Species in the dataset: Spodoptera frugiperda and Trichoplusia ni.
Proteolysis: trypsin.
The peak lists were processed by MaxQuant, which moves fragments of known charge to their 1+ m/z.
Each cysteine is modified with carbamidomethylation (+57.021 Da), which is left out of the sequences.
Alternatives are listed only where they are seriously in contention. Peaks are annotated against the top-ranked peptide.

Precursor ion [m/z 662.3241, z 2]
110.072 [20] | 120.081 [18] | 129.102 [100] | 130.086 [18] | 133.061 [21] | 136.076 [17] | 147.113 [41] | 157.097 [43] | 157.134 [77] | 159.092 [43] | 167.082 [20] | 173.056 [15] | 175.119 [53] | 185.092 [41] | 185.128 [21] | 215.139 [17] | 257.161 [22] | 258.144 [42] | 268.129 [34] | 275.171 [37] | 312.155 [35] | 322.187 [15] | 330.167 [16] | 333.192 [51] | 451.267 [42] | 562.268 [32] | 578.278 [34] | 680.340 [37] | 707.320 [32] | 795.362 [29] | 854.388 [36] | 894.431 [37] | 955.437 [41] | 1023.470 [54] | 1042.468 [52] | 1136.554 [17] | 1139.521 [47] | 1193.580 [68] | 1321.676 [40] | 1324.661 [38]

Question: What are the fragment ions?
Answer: 147.11 [y1 +K]; 275.17 [y2 +Q]; 578.28 [y5 +STD]; 707.32 [y6 +E]; 854.39 [y7 +F]; 955.44 [y8 +T]; 1042.47 [y9 +S]; 1139.52 [y10 +P]; 185.13 [b2 +AL]; 129.10 [y1-18]; 130.09 [y1-17]; 257.16 [y2-18]; 258.14 [y2-17]; 157.13 [a2]; 120.08 [Imm-F]

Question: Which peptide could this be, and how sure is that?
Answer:
  ALPSTFESTDQK: 0.99

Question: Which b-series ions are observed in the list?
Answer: b2.

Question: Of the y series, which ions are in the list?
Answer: y1, y2, y5, y6, y7, y8, y9 and y10.

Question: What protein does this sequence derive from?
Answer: Mitochondrial proton/calcium exchanger protein (LOC118276261, A0A2H1VBJ8, Spodoptera frugiperda), residues 197 to 208.